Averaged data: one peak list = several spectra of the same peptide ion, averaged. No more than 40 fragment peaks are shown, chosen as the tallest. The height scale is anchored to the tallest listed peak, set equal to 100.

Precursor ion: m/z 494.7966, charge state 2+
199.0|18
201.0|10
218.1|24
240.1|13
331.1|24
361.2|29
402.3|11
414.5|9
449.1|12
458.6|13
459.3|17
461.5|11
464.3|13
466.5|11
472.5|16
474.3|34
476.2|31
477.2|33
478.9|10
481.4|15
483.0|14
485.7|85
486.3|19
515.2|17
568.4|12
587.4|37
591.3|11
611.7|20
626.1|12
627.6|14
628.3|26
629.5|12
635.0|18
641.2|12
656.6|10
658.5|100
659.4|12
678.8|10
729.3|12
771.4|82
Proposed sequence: GC(cam)LALLTIK
Confidence: near certain, 99%
Molecular formula: C44H81N11O12S
Theoretical neutral mass: 987.5787 Da
Bonds covered: 6 of 8
Species: Schizosaccharomyces pombe
Residues the ladder does not order: G1-C2, I8-K9
Annotation: 361.2 y3, 474.3 y4, 587.4 y5, 658.5 y6, 771.4 y7, 218.1 b2, 331.1 b3, 515.2 b5, 628.3 b6, 729.3 b7, 485.7 precursor-H2O^2, 659.4 y6 iso1

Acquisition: Origin (species): Schizosaccharomyces pombe. The experiment used CID for fragmentation. Fragment masses are of low resolution, good to about 0.5 m/z.